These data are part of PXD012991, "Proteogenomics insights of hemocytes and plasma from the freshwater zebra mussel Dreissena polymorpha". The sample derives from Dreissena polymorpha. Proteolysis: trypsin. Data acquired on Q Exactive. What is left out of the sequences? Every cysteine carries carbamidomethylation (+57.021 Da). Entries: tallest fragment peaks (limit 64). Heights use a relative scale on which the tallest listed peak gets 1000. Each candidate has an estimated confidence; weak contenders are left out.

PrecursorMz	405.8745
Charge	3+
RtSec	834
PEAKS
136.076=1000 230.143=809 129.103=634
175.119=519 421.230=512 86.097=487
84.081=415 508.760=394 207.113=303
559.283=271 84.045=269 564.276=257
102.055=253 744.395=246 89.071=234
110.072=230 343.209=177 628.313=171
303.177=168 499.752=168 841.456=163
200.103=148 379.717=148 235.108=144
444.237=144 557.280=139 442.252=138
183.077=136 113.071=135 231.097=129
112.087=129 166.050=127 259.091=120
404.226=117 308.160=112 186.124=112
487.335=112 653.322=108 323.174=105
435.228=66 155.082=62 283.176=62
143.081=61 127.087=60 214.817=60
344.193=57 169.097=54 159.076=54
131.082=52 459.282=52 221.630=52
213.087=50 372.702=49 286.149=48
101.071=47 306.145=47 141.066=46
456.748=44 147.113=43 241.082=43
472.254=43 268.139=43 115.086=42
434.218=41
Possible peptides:
* AQEEIADQRR | confident
Mods: none; Molecular formula: C48H82N18O19; Bond coverage: 6 of 9; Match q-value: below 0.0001
What each peak is: y1 +R = 175.119 | y3 +QR = 459.282 | y3^2 = 230.143 | y5^2 +AD = 323.174 | y6^2 +I = 379.717 | y7^2 +E = 444.237 | y8^2 +E = 508.760 | b2 +AQ = 200.103 | y3-NH3 = 442.252 | y3-NH3^2 = 221.630 | y4-NH3 = 557.280 | y5-NH3 = 628.313 | y7-H2O^2 = 435.228 | y8-H2O^2 = 499.752 | y9-NH3^2 = 564.276 | b2-NH3 = 183.077 | imm(E-H2O) = 84.045 | imm(L/I) = 86.097 | imm(Q) = 101.071 | imm(E) = 102.055 | imm(R-NH3) = 112.087